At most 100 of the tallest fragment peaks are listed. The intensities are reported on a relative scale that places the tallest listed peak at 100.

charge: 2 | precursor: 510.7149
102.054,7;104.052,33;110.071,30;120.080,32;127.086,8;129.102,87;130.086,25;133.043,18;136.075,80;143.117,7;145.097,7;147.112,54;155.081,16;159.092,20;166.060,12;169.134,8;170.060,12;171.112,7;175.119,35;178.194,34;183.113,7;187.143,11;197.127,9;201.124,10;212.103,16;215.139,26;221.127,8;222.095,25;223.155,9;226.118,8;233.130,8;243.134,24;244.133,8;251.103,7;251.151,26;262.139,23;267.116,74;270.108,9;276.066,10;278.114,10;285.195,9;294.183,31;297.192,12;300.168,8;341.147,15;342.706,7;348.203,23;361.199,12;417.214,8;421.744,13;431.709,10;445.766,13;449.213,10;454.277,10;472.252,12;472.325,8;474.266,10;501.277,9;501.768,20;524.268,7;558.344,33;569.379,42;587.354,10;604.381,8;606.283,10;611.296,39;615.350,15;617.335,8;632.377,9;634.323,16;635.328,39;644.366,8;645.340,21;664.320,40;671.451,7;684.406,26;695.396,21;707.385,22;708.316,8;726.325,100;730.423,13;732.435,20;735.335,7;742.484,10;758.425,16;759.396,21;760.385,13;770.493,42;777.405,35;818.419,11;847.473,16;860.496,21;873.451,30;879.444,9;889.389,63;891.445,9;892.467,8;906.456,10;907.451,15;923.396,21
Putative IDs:
1. MYDSYWR, very high, 99%
Modified residues: none
Error: -1.8 ppm
Share of listed intensity explained: 24%
Protein's organism: Homo sapiens
Neutral mass: 1019.415 Da
Residues whose order the peaks leave open: none
Peak annotations: 104.05 (imm(M)), 136.08 (imm(Y)), 159.09 (imm(W)), 175.12 (y(1)), 267.12 (a(2)), 361.20 (y(2)), 524.27 (y(3)), 611.30 (y(4)), 708.32 (y(5)-H2O), 726.33 (y(5)), 889.39 (y(6))

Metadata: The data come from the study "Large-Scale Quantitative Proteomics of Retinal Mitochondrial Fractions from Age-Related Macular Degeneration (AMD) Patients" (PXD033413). Organism of origin: Homo sapiens. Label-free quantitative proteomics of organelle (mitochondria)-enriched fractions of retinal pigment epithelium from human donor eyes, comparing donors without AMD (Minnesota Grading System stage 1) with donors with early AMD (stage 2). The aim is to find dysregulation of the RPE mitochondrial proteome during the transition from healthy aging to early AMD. Enzymatic digestion was performed using trypsin. Mass spectrometer used: Orbitrap Fusion Lumos.